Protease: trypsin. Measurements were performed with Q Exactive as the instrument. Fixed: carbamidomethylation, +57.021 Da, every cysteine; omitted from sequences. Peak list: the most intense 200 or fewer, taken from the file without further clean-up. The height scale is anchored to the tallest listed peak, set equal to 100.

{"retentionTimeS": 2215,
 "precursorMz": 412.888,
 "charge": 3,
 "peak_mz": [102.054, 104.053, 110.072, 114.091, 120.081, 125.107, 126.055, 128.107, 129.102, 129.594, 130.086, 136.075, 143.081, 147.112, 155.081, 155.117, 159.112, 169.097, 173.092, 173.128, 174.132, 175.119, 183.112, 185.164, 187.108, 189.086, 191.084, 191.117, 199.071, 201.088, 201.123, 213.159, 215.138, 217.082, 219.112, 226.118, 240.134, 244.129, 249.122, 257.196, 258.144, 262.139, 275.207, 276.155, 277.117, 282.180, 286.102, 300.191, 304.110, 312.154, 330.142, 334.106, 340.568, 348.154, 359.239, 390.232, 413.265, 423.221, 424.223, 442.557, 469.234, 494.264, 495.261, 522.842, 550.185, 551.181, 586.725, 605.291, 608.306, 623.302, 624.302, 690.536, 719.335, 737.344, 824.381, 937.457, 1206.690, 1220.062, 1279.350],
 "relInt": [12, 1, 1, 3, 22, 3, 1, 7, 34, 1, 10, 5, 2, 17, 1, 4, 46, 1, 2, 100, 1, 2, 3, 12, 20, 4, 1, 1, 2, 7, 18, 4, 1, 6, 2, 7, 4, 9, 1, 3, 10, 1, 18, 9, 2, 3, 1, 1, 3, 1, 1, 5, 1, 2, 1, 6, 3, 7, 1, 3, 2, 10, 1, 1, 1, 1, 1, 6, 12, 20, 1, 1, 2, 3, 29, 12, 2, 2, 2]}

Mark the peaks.
102.054 Imm-E, 104.053 Imm-M, 129.102 y1-H2O, 129.594 y2-NH3 2+, 130.086 y1-NH3, 147.112 y1, 173.128 a2, 174.132 a2 isotope, 183.112 b2-H2O, 185.164 internal-VL-CO, 187.108 y3-NH3 2+, 189.086 internal-SE-CO, 199.071 internal-SE-H2O, 201.123 b2, 213.159 internal-VL, 217.082 internal-SE, 244.129 internal-DK, 257.196 y2-H2O, 275.207 y2, 282.180 b3-H2O, 286.102 internal-SES-H2O, 300.191 b3, 304.110 internal-SES, 334.106 internal-SMD, 390.232 y3, 469.234 y8 2+, 608.306 y5, 719.335 y6-H2O, 737.344 y6, 824.381 y7, 937.457 y8

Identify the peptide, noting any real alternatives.
LSVLSESMDKK 99%

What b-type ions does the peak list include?
b2 and b3.